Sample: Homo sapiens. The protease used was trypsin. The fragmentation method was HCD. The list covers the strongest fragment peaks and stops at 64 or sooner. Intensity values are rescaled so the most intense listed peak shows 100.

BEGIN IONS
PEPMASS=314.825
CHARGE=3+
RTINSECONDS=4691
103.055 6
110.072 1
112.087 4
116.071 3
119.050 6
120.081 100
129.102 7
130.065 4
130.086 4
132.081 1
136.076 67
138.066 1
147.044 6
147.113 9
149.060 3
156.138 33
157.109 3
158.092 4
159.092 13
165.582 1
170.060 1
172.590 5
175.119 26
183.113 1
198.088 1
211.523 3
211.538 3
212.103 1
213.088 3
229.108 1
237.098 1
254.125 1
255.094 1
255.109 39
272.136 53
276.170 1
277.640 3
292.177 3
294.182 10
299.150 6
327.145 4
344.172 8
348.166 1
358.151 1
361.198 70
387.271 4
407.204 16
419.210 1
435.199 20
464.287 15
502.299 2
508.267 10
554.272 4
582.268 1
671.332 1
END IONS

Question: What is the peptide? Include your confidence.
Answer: DRYFWR, good

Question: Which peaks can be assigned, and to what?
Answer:
- immonium R-NH3, 112.087
- immonium F, 120.081
- immonium Y, 136.076
- y(1)-H2O, 157.109
- y(1)-NH3, 158.092
- immonium W, 159.092
- y(2)-NH3(2+), 172.590
- y(1), 175.119
- b(2)-H2O, 254.125
- b(2)-NH3, 255.109
- b(2), 272.136
- y(2)-NH3, 344.172
- y(2), 361.198
- a(3), 407.204
- b(3), 435.199
- y(3), 508.267
- a(4), 554.272
- b(4), 582.268
- y(4), 671.332